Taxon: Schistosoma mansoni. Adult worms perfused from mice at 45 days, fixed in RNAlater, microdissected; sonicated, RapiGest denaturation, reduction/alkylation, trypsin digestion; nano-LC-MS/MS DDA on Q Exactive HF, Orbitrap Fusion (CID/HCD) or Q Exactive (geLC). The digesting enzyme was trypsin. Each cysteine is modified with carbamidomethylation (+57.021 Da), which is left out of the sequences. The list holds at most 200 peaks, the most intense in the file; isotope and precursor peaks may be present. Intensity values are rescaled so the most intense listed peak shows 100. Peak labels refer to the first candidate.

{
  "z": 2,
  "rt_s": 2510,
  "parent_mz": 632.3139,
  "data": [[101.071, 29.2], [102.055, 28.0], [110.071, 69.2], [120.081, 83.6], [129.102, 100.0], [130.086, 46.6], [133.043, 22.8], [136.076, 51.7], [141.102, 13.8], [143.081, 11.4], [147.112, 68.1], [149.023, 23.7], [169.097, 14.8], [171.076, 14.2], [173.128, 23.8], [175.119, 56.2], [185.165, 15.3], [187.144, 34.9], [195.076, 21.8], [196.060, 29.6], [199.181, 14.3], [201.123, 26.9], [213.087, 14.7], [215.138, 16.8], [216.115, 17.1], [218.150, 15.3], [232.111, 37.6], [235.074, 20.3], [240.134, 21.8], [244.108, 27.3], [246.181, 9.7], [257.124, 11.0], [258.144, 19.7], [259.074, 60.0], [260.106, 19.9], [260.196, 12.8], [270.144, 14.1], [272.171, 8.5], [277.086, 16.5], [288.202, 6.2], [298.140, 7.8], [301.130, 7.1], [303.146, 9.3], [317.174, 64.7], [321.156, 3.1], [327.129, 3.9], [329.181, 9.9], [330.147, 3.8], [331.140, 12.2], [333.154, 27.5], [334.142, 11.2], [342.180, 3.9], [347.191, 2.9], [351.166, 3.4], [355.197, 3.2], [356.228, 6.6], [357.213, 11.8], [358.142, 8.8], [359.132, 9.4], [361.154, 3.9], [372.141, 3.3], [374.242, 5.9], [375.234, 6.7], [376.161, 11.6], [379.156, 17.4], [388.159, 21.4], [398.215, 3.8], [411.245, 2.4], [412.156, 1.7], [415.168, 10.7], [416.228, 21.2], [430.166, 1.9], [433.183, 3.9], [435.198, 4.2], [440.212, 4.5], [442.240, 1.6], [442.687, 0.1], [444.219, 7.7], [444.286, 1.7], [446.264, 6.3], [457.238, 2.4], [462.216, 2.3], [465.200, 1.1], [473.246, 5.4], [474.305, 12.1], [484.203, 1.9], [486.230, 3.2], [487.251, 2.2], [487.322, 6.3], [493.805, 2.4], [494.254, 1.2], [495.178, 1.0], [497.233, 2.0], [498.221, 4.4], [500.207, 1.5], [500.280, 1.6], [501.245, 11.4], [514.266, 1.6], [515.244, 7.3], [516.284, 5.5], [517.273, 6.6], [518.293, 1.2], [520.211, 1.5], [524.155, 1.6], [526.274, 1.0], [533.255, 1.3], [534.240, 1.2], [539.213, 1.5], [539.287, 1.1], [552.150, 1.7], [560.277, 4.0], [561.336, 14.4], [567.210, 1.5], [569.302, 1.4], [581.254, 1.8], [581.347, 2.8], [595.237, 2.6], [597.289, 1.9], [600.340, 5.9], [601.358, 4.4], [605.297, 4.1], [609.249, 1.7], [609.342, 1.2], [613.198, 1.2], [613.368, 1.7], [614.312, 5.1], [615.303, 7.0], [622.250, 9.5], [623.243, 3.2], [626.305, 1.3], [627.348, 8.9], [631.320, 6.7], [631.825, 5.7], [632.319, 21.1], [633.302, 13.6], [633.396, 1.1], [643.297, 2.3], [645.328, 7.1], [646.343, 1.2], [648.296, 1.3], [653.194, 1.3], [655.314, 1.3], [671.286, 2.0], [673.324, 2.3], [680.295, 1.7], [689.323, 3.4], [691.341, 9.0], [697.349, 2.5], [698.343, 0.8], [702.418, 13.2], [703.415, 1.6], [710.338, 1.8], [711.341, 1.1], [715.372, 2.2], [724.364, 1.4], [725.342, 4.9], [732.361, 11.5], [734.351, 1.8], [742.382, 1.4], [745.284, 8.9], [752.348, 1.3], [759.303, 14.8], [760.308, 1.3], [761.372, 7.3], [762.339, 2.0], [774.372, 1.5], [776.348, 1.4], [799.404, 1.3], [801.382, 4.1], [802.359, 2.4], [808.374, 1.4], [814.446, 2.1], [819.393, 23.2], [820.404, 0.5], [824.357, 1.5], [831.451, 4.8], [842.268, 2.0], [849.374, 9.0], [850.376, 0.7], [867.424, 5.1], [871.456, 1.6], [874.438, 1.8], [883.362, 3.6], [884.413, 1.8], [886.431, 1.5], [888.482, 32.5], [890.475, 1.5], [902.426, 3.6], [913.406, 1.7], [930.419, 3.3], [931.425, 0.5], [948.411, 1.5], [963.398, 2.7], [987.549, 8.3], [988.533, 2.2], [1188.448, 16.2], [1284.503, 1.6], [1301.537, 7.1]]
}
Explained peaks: Imm-Q 101.071, a1 102.055, y1-H2O 129.102, y1-NH3 130.086, y1 147.112, b2-CH4SO 213.087, y2 246.181, b2-H2O 259.074, b2 277.086, internal TNL 329.181, y3-H2O 356.228, y3-NH3 357.213, b3-H2O 358.142, y3 374.242, b4-H2O 415.168, y7^2 416.228, b4 433.183, internal TNLQ 457.238, y4 487.322, b5-CH4SO 498.221, y5 601.358, p^2 632.319, y6 702.418, y6 13C 703.415, b7-H2O 759.303, b7-H2O 13C 760.308, y7-NH3 814.446, y7 831.451, y8-NH3 871.456, y8 888.482, y9 987.549
Possible sequences: {"EM(ox)VGETNLQVK": 0.99}
Monoisotopic mass: 1262.6177 Da | Error: -3.5 ppm | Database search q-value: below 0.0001 | Organism: Schistosoma mansoni | Measured neutral mass: 1262.613 Da
Probable co-eluting peptide: M(ox)SVCVLGDEQHCDEAK [z=3] - y2 218.150, b2 235.074, b3 334.142, y3 347.191, y4 462.216, y5 622.250, y11 1301.537